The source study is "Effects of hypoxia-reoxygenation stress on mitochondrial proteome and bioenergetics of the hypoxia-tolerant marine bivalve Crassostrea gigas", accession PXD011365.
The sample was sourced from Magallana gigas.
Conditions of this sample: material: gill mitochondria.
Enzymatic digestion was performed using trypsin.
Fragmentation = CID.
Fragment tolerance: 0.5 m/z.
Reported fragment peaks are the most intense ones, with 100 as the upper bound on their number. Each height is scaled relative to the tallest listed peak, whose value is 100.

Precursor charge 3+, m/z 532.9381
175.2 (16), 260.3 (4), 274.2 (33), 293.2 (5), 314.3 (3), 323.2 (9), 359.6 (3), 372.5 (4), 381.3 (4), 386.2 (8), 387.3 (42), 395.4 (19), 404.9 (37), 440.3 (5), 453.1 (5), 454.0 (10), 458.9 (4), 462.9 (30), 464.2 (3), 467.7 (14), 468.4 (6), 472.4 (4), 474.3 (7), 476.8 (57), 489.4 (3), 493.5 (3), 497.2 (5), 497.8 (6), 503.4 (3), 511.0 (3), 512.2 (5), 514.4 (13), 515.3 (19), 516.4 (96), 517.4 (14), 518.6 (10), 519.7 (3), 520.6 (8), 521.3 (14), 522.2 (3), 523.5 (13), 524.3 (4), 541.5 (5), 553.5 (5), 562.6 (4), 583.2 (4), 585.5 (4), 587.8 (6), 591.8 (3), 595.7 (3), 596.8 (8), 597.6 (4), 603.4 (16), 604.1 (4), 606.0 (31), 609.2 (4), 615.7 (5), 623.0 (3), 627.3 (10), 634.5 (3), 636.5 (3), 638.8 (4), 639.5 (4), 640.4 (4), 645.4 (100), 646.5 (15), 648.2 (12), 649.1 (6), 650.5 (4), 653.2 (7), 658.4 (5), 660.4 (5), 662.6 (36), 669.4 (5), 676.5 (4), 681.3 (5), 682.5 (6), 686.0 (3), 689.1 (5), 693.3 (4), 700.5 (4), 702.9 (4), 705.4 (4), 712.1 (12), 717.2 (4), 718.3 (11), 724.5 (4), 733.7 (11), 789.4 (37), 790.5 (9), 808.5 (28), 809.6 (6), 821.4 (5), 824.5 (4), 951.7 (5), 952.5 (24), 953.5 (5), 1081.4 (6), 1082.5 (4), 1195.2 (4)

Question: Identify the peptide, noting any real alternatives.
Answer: MKTLEDAYEELVR, probability 99%

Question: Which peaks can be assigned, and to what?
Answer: 175.2 is y(1); 274.2 is y(2); 387.3 is y(3); 516.4 is y(4); 645.4 is y(5); 323.2 is y(5)++; 808.5 is y(6); 404.9 is y(6)++; 440.3 is y(7)++; 497.8 is y(8)++; 669.4 is y(11)++; 733.7 is y(12)++; 260.3 is b(2); 474.3 is b(4); 603.4 is b(5); 718.3 is b(6); 789.4 is b(7); 395.4 is b(7)++; 952.5 is b(8); 476.8 is b(8)++; 606.0 is b(10)++; 662.6 is b(11)++; 712.1 is b(12)++; 467.7 is b(8)-H2O++; 517.4 is y(4) isotope; 646.5 is y(5) isotope; 790.5 is b(7) isotope; 809.6 is y(6) isotope; 953.5 is b(8) isotope

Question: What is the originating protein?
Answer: Spectrin beta chain (CGI_10013845, K1QFR9), residues 608 to 620; the same sequence is also encoded elsewhere (other genes: 1).

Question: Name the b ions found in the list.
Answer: b2, b4, b5, b6, b7, b8, b10, b11 and b12.

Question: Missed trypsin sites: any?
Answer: 1 in total, after K2.

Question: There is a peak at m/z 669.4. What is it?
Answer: That's y(11)++ at m/z 669.4, in other words the last 11 residues (TLEDAYEELVR), charge 2+.